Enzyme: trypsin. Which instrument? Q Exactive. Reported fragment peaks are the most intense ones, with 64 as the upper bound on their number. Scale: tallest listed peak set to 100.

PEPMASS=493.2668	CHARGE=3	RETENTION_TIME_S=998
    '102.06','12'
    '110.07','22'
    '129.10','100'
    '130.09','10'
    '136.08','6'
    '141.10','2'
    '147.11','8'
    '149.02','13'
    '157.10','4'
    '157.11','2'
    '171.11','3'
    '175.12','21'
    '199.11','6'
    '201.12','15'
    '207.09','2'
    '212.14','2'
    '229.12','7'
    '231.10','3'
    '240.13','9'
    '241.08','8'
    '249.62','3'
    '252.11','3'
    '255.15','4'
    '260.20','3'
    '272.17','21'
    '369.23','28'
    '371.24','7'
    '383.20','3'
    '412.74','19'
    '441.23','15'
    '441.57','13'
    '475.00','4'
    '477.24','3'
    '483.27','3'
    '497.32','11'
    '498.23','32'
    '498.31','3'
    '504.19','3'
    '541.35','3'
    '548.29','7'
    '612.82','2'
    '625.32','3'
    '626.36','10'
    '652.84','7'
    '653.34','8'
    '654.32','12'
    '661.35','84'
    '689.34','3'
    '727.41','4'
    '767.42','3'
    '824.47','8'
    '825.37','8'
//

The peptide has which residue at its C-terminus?
Arginine (R)

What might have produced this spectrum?
GVPERDPTEKPPR
Confidence: 0.99

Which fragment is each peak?
175.12 y1, 272.17 y2, 369.23 y3, 497.32 y4, 626.36 y5, 727.41 y6, 824.47 y7, 412.74 y7^2, 548.29 y9^2, 612.82 y10^2, 661.35 y11^2, 157.10 b2, 383.20 b4, 654.32 b6, 157.11 y1-18, 255.15 y2-17, 652.84 y11-17^2, 129.10 a2, 171.11 internal PT-28, 199.11 internal PT, 231.10 internal TE, 498.23 internal PERD, 102.06 E immonium, 653.34 y11-17^2+i

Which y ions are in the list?
y1, y2, y3, y4, y5, y6, y7, y9, y10 and y11.